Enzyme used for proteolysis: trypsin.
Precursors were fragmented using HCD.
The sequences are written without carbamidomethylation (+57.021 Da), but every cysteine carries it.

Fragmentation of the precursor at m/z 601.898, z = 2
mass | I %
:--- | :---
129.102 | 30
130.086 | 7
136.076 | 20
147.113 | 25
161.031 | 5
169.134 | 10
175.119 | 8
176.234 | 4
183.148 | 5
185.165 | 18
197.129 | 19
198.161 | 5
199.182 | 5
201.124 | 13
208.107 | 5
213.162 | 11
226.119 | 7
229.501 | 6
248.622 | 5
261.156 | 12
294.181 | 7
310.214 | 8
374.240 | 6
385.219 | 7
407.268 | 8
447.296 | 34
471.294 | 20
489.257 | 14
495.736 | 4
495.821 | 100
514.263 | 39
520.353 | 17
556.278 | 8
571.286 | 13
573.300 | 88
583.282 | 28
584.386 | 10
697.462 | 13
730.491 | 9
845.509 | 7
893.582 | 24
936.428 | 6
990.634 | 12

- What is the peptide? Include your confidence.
  VLPPVILPLNK (very high)

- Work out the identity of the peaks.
  129.102,y1-H2O
130.086,y1-NH3
147.113,y1
169.134,internal PV-CO
185.165,a2
197.129,internal PV
213.162,b2
261.156,y2
294.181,internal PPV
310.214,b3
374.240,y3
407.268,b4
447.296,y8++
471.294,y4
495.821,y9++
520.353,internal PPVIL
584.386,y5
697.462,y6
893.582,y8
990.634,y9